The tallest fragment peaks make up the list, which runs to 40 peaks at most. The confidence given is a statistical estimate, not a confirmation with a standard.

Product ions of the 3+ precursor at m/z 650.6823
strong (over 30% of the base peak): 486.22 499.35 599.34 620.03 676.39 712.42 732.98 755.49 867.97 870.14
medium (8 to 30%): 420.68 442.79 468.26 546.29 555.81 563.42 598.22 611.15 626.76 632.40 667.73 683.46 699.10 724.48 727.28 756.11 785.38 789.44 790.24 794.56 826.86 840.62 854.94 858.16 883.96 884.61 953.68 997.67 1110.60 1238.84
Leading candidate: AHTDVFNVLLQILDEGR(+10.01) (confidence 99%)
Mods: a heavy SILAC label on R17
Chemical formula: C80[13C]6H138N20[15N]4O27
Mass error: +0.2 ppm
Bonds covered: 9 of 16
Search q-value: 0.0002
Protein's organism: Staphylococcus aureus
Residues whose order the peaks leave open: A1-N7, D14-E15
Peak identities: [(599.34, "y5"), (676.39, "b12 2+"), (732.98, "b13 2+"), (486.22, "y4"), (499.35, "b9 2+"), (712.42, "y6"), (620.03, "b11 2+"), (555.81, "b10 2+"), (840.62, "y7"), (854.94, "b15 2+"), (997.67, "b9"), (611.15, "b11-H2O 2+"), (884.61, "b8"), (667.73, "b12-H2O 2+"), (442.79, "b8 2+"), (953.68, "y8"), (785.38, "b7"), (1238.84, "b11"), (883.96, "b16 2+"), (468.26, "y4-H2O or y8-H2O 2+"), (1110.60, "b10")]

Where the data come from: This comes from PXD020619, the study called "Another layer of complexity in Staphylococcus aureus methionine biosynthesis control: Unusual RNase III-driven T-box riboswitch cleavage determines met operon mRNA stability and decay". Sample source (organism): Staphylococcus aureus subsp. aureus str. Newman. The study examines how a T-box riboswitch and RNase III/RNase J-mediated RNA decay control the methionine biosynthesis operon metICFE-mdh in Staphylococcus aureus. For proteomics, bacteria grown in chemically defined medium without methionine were given methionine and sampled over time, both for label-free protein quantification and for protein half-life determination by a SILAC-style heavy/light arginine and lysine medium switch. The enzyme used for digestion was trypsin. Fragment masses are of low resolution, good to about 0.5 m/z.